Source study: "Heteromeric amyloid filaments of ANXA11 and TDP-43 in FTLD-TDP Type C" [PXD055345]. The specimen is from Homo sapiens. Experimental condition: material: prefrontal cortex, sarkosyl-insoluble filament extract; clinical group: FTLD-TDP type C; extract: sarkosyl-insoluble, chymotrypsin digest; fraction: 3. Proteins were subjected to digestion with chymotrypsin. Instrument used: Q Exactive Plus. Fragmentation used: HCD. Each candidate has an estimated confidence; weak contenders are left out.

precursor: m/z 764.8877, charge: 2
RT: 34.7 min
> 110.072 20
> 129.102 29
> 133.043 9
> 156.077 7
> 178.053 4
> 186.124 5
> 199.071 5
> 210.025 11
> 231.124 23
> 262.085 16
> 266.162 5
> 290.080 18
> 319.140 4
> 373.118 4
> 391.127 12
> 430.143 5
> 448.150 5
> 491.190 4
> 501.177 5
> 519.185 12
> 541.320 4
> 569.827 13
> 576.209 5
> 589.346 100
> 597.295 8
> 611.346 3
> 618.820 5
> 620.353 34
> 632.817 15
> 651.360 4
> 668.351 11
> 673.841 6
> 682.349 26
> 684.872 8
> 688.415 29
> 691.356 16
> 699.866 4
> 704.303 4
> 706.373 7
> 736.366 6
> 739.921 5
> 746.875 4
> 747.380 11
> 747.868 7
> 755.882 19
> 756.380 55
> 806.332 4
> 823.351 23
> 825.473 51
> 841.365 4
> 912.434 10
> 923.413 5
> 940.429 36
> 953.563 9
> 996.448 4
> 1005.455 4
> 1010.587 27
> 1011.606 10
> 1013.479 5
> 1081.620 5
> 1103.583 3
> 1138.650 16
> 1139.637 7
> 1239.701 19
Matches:
1) C(+57.02)ETGAGKHVPRAVF (prob. 99%)
Chemical formula: C66H105N21O19S
Monoisotopic mass: 1527.7616 Da
Error: -0.5 ppm
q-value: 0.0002
Protein's organism: Homo sapiens
Measured neutral mass: 1527.761 Da
Order not fixed by the main ion series: P10-R11
Assignments: y5 (589.346) | y6 (688.415) | y7 (825.473) | y8 (953.563) | y9 (1010.587) | y10 (1081.620) | y10++ (541.320) | y11 (1138.650) | y11++ (569.827) | y12 (1239.701) | y12++ (620.353) | y13++ (684.872) | b2 (290.080) | b3 (391.127) | b4 (448.150) | b5 (519.185) | b6 (576.209) | b7 (704.303) | b8 (841.365) | b9 (940.429) | b11++ (597.295) | b12++ (632.817) | b13++ (682.349) | y12-H2O++ (611.346) | b3-H2O (373.118) | b4-H2O (430.143) | b5-H2O (501.177) | b8-H2O (823.351) | b9-NH3 (923.413) | b13-NH3++ (673.841) | a1 (133.043) | a2 (262.085) | a5 (491.190) | a9 (912.434) | precursor-H2O++ (755.882) | precursor-NH3++ (756.380) | int. GK (186.124) | int. KH (266.162) | immonium H (110.072)